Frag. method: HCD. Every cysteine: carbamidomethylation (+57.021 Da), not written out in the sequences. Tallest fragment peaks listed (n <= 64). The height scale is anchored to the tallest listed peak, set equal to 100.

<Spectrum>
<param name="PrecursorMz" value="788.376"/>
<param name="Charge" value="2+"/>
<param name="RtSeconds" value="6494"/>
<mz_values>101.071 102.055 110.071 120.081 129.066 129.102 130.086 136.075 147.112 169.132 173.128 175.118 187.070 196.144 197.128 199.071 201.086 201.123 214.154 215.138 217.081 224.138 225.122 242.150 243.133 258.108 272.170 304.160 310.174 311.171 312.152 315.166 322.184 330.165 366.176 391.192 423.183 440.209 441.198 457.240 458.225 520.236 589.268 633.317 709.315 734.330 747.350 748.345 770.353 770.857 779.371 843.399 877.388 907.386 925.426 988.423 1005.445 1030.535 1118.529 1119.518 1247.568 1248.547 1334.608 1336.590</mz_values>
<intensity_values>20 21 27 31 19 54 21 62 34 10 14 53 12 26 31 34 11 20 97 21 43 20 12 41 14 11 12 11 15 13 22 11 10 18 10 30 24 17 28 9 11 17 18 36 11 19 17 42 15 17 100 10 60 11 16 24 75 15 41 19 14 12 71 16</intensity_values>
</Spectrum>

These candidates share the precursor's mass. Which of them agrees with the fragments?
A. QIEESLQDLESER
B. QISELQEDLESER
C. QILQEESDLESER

B, which is QISELQEDLESER.

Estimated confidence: secure, 99%
Annotated peaks:
  101.07 a_1
  102.06 imm. E
  173.13 int IS-CO
  175.12 y_1
  199.07 int SE-H2O
  201.12 int IS
  214.15 a_2
  215.14 int EL-CO
  217.08 int SE
  224.14 b_2-H2O
  225.12 b_2-NH3
  242.15 b_2
  243.13 int EL
  258.11 int QE
  304.16 y_2
  311.17 b_3-H2O
  312.15 b_3-NH3
  330.17 int ISE
  391.19 y_3
  440.21 b_4-H2O
  441.20 b_4-NH3
  458.23 b_4
  520.24 y_4
  633.32 y_5
  748.35 y_6
  779.37 p-H2O^2+
  877.39 y_7
  925.43 b_8-H2O
  988.42 y_8-NH3
  1005.45 y_8
  1118.53 y_9
  1247.57 y_10
  1334.61 y_11